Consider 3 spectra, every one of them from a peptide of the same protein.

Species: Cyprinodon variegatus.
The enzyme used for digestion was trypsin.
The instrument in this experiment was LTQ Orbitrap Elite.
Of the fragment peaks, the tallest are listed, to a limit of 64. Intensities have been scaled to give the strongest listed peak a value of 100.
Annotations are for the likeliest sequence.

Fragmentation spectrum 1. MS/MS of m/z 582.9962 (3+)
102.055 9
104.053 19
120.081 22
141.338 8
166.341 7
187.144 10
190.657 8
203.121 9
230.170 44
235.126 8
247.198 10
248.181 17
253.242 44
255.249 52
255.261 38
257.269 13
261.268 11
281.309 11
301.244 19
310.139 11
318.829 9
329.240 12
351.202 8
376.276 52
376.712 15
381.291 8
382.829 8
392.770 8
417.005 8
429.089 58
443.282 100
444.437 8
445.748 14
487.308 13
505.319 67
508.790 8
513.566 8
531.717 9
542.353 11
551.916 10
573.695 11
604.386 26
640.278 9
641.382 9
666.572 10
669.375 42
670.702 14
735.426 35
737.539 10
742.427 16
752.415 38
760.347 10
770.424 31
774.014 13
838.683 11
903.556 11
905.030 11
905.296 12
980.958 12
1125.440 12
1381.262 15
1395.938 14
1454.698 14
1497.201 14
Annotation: 102.055 -> Imm-E; 104.053 -> Imm-M; 230.170 -> intact tag; 301.244 -> a1; 329.240 -> b1; 376.276 -> y1; 443.282 -> b2; 487.308 -> y2-H2O; 505.319 -> y2; 604.386 -> y3; 641.382 -> a4; 669.375 -> b4; 735.426 -> y4; 742.427 -> a5; 752.415 -> b5-H2O; 770.424 -> b5
Possible identities:
#1 [TMT6plex]-VNPETLEMVEK[TMT6plex] - very high, 99%

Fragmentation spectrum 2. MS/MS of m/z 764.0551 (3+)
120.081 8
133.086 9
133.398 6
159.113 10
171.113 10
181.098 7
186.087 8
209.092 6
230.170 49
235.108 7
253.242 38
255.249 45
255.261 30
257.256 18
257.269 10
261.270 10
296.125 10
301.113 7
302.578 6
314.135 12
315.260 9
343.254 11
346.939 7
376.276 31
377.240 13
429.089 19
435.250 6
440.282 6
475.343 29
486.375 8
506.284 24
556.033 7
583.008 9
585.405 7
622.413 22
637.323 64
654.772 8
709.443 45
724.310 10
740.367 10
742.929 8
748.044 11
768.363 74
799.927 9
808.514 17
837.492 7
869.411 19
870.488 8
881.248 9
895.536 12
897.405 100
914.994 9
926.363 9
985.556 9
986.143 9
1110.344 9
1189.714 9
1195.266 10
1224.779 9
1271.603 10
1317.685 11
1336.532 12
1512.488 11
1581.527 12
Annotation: 120.081 -> Imm-F; 186.087 -> int. NA; 230.170 -> intact tag; 235.108 -> int. SF; 296.125 -> int. PTD-H2O; 301.113 -> int. DNA; 314.135 -> int. PTD; 376.276 -> y1; 377.240 -> b1; 475.343 -> y2; 506.284 -> b2; 622.413 -> y3; 637.323 -> b3; 709.443 -> y4; 740.367 -> a4; 768.363 -> b4; 808.514 -> y5; 869.411 -> a5; 897.405 -> b5
Possible identities:
#1 [TMT6plex]-FEMMEPTDNASVSFVK[TMT6plex] - very high, 99%

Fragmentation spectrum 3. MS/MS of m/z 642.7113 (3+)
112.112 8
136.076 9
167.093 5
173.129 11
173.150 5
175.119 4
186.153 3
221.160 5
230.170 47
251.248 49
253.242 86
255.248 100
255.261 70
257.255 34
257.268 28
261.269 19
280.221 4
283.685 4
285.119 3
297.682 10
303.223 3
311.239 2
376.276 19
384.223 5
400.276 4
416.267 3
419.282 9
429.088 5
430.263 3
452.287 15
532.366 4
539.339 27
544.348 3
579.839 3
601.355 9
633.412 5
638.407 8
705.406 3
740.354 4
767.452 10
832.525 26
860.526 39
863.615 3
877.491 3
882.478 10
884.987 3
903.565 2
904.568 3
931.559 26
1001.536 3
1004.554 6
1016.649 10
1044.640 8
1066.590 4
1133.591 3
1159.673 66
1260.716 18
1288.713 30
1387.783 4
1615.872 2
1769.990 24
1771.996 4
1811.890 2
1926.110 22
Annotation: 136.076 -> Imm-Y; 230.170 -> intact tag; 376.276 -> y1; 539.339 -> y2; 638.407 -> y3; 767.452 -> y4; 832.525 -> a4; 860.526 -> b4; 882.478 -> y5; 903.565 -> a5; 931.559 -> b5; 1016.649 -> a6; 1044.640 -> b6; 1066.590 -> y7; 1159.673 -> b7; 1260.716 -> a8; 1288.713 -> b8; 1387.783 -> b9; 1926.110 -> p
Possible identities:
#1 [TMT6plex]-K[TMT6plex]SGEALDEVYK[TMT6plex] - very high, 99%

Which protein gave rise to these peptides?
Carotenoid-cleaving dioxygenase, mitochondrial (A0A3Q2DIA0).

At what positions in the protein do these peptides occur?
FEMMEPTDNASVSFVK (140-155), VNPETLEMVEK (172-182), KSGEALDEVYK (362-372).

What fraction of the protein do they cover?
They account for 38 of the protein's 551 residues (7%).